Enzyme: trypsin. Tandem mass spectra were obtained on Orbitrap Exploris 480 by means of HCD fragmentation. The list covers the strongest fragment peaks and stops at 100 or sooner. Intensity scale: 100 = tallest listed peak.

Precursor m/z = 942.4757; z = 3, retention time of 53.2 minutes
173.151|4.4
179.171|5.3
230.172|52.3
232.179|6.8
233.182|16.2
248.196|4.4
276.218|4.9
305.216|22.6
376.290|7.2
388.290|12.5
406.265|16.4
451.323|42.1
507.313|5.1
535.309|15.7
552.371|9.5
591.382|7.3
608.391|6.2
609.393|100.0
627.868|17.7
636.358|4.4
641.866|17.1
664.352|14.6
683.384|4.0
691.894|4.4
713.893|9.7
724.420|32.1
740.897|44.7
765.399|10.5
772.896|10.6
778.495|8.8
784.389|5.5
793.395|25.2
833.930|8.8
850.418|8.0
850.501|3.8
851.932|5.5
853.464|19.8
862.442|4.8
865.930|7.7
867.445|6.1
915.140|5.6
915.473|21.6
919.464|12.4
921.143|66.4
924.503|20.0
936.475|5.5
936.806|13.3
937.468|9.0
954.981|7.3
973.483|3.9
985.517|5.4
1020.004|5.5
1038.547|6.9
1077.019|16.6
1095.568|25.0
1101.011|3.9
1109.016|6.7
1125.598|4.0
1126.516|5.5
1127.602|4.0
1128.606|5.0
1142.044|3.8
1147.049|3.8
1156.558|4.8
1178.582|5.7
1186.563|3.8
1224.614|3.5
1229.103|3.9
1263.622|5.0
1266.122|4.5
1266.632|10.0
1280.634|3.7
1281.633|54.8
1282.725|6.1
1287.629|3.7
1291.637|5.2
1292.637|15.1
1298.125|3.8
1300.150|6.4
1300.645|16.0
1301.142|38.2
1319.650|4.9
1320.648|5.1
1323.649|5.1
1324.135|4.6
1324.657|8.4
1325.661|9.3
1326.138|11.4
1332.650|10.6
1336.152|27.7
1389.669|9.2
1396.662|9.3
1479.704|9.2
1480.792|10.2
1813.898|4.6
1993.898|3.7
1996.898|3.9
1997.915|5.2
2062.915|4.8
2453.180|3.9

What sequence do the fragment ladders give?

Precursor m/z 942.4757 at 3+ works out to 2824.405 Da neutral mass.

Reading from the C-terminal end, the y series starts at water plus a proton (19.018):
y1 451.323: +432.305 = K(+304.21)
y2 552.371: +101.048 = T
y3 609.393: +57.022 = G
y4 724.420: +115.027 = D
y5 853.464: +129.044 = E
y6 924.503: +71.039 = A
y7 1038.547: +114.044 = N
y8 1095.568: +57.021 = G
y9 1224.614: +129.046 = E
y10 1281.633: +57.019 = G
y11 1396.662: +115.029 = D
Gap between the last y ion and the whole peptide (MH+): 1428.75 = an unassigned stretch

b ions in order from the N-terminus, measured from a proton (1.007):
b1 406.265: +405.258 = T with the terminal +304.21
b2 535.309: +129.044 = E
b3 664.352: +129.043 = E
b4 793.395: +129.043 = E
b5 850.418: +57.023 = G
b6 1282.725: +432.307 = K(+304.21)

Joining the ladders at b 1282.725 and y 1396.662: 147.03 = M(+15.99)

The match is the peptide [TMTpro]-TEEEGK[TMTpro]M[Oxidation]DGEGNAEDGTK[TMTpro]. Its calculated mass is 2824.385 Da.

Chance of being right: 99%
Annotated peaks: 305.216 [tag ion] | 406.265 [b1+] | 451.323 [y1+] | 507.313 [a2+] | 535.309 [b2+] | 552.371 [y2+] | 591.382 [y3-H2O+] | 609.393 [y3+] | 636.358 [a3+] | 641.866 [b6++] | 664.352 [b3+] | 724.420 [y4+] | 765.399 [a4+] | 772.896 [b8++] | 793.395 [b4+] | 850.418 [b5+] | 853.464 [y5+] | 865.930 [b10++] | 921.143 [prec-CH4SO+++] | 924.503 [y6+] | 936.475 [prec-H2O+++] | 936.806 [prec-NH3+++] | 1038.547 [y7+] | 1095.568 [y8+] | 1109.016 [b15++] | 1224.614 [y9+] | 1263.622 [y10-H2O+] | 1281.633 [y10+] | 1282.725 [b6+] | 1396.662 [y11+] | 1479.704 [y12-CH4SO+] | 1480.792 [b8-CH4SO+]